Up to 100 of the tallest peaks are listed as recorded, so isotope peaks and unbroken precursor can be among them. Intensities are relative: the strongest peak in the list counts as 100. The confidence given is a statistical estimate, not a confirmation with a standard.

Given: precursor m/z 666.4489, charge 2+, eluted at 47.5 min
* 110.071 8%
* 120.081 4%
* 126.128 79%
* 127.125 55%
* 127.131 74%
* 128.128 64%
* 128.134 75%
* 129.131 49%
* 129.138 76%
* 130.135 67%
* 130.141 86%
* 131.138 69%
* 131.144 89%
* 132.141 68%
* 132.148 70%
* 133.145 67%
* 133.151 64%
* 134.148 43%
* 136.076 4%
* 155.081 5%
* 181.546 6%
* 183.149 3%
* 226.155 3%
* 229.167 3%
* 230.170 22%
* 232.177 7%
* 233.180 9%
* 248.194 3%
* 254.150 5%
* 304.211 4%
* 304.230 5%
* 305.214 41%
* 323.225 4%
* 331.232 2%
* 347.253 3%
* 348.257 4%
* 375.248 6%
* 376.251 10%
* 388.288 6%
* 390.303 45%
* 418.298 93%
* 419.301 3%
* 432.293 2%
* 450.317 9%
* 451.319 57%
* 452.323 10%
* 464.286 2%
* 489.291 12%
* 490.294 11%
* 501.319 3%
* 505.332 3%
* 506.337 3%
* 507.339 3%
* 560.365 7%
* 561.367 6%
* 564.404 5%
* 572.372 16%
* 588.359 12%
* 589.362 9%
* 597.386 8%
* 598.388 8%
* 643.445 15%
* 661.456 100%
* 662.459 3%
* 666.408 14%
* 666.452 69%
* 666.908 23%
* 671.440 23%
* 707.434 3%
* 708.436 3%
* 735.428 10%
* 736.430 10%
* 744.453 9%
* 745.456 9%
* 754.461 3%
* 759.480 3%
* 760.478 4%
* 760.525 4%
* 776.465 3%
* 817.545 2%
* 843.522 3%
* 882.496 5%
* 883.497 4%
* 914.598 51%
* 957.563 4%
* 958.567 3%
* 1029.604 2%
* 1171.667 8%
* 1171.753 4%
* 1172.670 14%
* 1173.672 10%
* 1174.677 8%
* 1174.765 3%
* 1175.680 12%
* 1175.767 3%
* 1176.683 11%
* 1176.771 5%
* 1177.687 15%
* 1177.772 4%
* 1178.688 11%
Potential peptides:
#1 [TMTpro]-LPGVPIK[TMTpro]	high, 98%
Mods: a TMTpro tag on the N-terminus and a TMTpro tag on K7 | Chemical formula: C51[13C]14H112N10[15N]4O14 | Taxon: Mus musculus
Ions assigned: 126.128 -> reporter, 127.125 -> reporter, 127.131 -> reporter, 128.128 -> reporter, 128.134 -> reporter, 129.131 -> reporter, 129.138 -> reporter, 130.135 -> reporter, 130.141 -> reporter, 131.138 -> reporter, 131.144 -> reporter, 132.141 -> reporter, 132.148 -> reporter, 133.145 -> reporter, 133.151 -> reporter, 134.148 -> reporter, 155.081 -> internal PG, 254.150 -> internal PGV, 305.214 -> intact tag, 390.303 -> a1, 418.298 -> b1, 419.301 -> b1 iso1, 451.319 -> y1, 452.323 -> y1 iso1, 464.286 -> internal PGVPI, 564.404 -> y2, 572.372 -> b3, 643.445 -> y3-H2O, 661.456 -> y3, 662.459 -> y3 iso1, 666.452 -> p^2, 671.440 -> b4, 760.525 -> y4, 817.545 -> y5, 914.598 -> y6

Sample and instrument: Species: Mus musculus. Conditions of this sample: material: cerebellum; tmt mix: wild type and Fmr1 knockout. The digest was prepared with trypsin. Fragmentation by HCD; spectra measured on Orbitrap Eclipse.